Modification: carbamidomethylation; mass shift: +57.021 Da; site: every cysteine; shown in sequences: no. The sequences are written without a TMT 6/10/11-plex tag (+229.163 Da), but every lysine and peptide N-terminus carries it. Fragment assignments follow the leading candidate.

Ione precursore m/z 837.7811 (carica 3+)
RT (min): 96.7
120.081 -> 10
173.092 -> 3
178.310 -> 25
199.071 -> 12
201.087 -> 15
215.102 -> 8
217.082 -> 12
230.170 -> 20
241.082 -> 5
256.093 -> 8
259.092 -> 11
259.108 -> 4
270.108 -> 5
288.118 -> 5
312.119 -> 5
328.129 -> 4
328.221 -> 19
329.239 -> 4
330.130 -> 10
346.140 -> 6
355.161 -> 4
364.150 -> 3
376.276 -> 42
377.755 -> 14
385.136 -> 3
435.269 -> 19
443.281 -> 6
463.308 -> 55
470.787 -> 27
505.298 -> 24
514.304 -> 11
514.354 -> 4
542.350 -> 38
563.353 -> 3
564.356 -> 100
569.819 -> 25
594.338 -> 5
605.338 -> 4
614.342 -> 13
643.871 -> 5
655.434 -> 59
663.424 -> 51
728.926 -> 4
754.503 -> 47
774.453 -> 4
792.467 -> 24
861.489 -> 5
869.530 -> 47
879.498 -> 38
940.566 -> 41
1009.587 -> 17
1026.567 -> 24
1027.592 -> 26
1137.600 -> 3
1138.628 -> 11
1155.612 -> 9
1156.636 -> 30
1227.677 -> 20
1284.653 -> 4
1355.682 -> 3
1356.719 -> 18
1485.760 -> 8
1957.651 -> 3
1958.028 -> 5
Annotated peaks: 120.081 is Imm-F, 173.092 is EA-CO internal, 199.071 is SE-H2O internal, 201.087 is EA internal, 215.102 is VD internal, 217.082 is SE internal, 230.170 is cleaved tag, 241.082 is EE-H2O internal, 259.092 is EE internal, 270.108 is ASE-H2O internal, 288.118 is ASE internal, 312.119 is EAE-H2O internal, 329.239 is b1, 330.130 is EAE internal, 346.140 is EFS-H2O internal, 364.150 is EFS internal, 376.276 is y1, 443.281 is b2, 463.308 is y2, 514.354 is a3, 542.350 is b3, 564.356 is y3, 655.434 is b4, 663.424 is y4, 754.503 is b5, 774.453 is y5-H2O, 792.467 is y5, 861.489 is y6-H2O, 869.530 is b6, 879.498 is y6, 940.566 is b7, 1009.587 is b8-H2O, 1026.567 is y7, 1027.592 is b8, 1137.600 is y8-H2O, 1138.628 is b9-H2O, 1155.612 is y8, 1156.636 is b9, 1227.677 is b10, 1284.653 is y9, 1355.682 is y10, 1356.719 is b11, 1485.760 is b12
Sequence: VNVIVDASEAEEFSEVTSK (confidence 0.99)
Error: +2.3 ppm; Intensity explained: 79%; Bond coverage: 18 of 18; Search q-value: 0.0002; From protein: Coatomer subunit gamma (At4g34450, Q0WW26); Organism: Arabidopsis thaliana; Measured neutral mass: 2510.321 Da; Residues whose order the peaks leave open: none

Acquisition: Material from Arabidopsis thaliana was analysed. Enzyme: trypsin. Run on Orbitrap Fusion Lumos, fragmented with HCD.